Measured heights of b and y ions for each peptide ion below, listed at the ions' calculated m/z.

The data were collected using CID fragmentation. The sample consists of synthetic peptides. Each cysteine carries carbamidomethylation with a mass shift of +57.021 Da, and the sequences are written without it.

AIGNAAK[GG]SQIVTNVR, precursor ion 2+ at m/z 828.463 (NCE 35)
274.187	60	y(2)
356.193	50	b(4)
370.706	40	b(7)++
388.230	150	y(3)
415.248	10	y(7)++
427.230	70	b(5)
478.251	20	b(9)++
489.278	759	y(4)
498.267	90	b(6)
534.793	10	b(10)++
579.833	50	y(9)++
584.328	20	b(11)++
588.346	679	y(5)
615.352	70	y(10)++
634.852	10	b(12)++
650.870	120	y(11)++
701.430	330	y(6)
707.892	110	y(12)++
736.402	709	y(13)++
740.405	400	b(7)
741.407	120	b(14)++
792.944	110	y(14)++
916.521	999	y(8)
955.496	100	b(9)
1068.580	310	b(10)
1158.659	420	y(9)
1167.648	420	b(11)
1229.696	380	y(10)
1268.696	120	b(12)
1300.733	120	y(11)
1382.739	30	b(13)
1471.798	40	y(13)
1481.807	130	b(14)

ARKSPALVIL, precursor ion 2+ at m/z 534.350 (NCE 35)
245.186	70	y(2)
356.240	20	b(3)
362.727	40	b(7)++
412.261	400	b(8)++
443.272	20	b(4)
468.803	999	b(9)++
611.362	20	b(6)
724.446	80	b(7)
823.515	180	b(8)
936.599	20	b(9)

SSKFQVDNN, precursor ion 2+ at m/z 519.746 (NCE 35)
175.071	60	b(2)
247.104	180	y(2)
303.166	150	b(3)
339.184	10	b(6)++
362.131	679	y(3)
450.235	80	b(4)
461.199	779	y(4)
476.230	110	y(8)++
578.293	719	b(5)
589.258	160	y(5)
677.362	999	b(6)
736.326	350	y(6)
792.389	260	b(7)
864.421	200	y(7)
906.432	330	b(8)

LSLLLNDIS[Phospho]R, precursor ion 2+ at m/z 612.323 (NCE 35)
175.119	10	y(1)
201.123	90	b(2)
314.207	290	b(3)
342.117	120	y(2)
399.181	250	y(6)++
427.292	509	b(4)
455.201	120	y(3)
512.265	460	y(8)++
540.376	450	b(5)
555.781	130	y(9)++
570.228	240	y(4)
654.419	70	b(6)
684.271	999	y(5)
769.445	120	b(7)
797.355	819	y(6)
882.529	70	b(8)
910.439	340	y(7)
1023.523	100	y(8)
1049.528	10	b(9)
1110.555	30	y(9)

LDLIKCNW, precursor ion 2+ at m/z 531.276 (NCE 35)
205.097	328	y(1)
229.118	250	b(2)
292.194	47	b(5)++
304.136	16	y(4)++
319.140	62	y(2)
342.202	515	b(3)
417.221	468	y(6)++
429.231	234	b(7)++
455.286	390	b(4)
474.734	109	y(7)++
479.171	125	y(3)
583.381	47	b(5)
607.266	999	y(4)
720.350	562	y(5)
743.412	94	b(6)
833.434	718	y(6)
857.455	593	b(7)
948.461	94	y(7)

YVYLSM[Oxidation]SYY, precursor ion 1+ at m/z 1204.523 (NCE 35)
426.202	50	b(3)
432.177	10	y(3)
539.286	40	b(4)
579.212	70	y(4)
626.318	100	b(5)
666.244	330	y(5)
773.354	150	b(6)
779.328	170	y(6)
860.386	340	b(7)
942.391	460	y(7)
1023.449	999	b(8)
1041.460	30	y(8)

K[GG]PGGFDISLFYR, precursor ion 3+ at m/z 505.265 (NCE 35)
175.119	10	y(1)
299.671	90	y(4)++
338.182	170	y(2)
340.198	10	b(2)
343.187	150	y(5)++
358.672	50	b(6)++
399.729	80	y(6)++
415.214	569	b(7)++
457.243	20	y(7)++
458.730	330	b(8)++
485.251	999	y(3)
515.272	150	b(9)++
588.806	110	b(10)++
598.335	340	y(4)
601.309	30	b(5)
670.338	30	b(11)++
685.367	529	y(5)
716.336	160	b(6)
798.451	20	y(6)
829.420	150	b(7)
916.452	60	b(8)

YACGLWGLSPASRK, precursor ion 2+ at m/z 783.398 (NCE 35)
235.108	10	b(2)
303.214	40	y(2)
390.246	40	y(3)
395.138	80	b(3)
452.160	40	b(4)
461.283	20	y(4)
501.280	30	y(9)++
557.822	30	y(10)++
558.336	639	y(5)
565.244	180	b(5)
586.333	100	y(11)++
645.368	819	y(6)
666.348	729	y(12)++
701.867	110	y(13)++
710.346	50	b(13)++
751.323	679	b(6)
758.452	230	y(7)
808.345	80	b(7)
815.473	999	y(8)
921.429	140	b(8)
1001.553	979	y(9)
1008.461	120	b(9)
1114.637	90	y(10)
1171.658	230	y(11)
1176.551	30	b(11)
1331.689	50	y(12)
1419.684	20	b(13)

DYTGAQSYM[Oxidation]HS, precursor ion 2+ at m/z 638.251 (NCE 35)
243.109	50	y(2)
279.098	120	b(2)
380.145	190	b(3)
384.653	20	y(6)++
390.144	100	y(3)
420.171	30	y(7)++
437.167	60	b(4)
448.682	30	y(8)++
499.206	999	y(9)++
508.204	390	b(5)
553.208	290	y(4)
580.737	110	y(10)++
585.730	400	b(10)++
723.294	120	b(7)
768.298	370	y(6)
839.335	150	y(7)
886.358	60	b(8)
896.357	579	y(8)
997.404	350	y(9)
1033.393	40	b(9)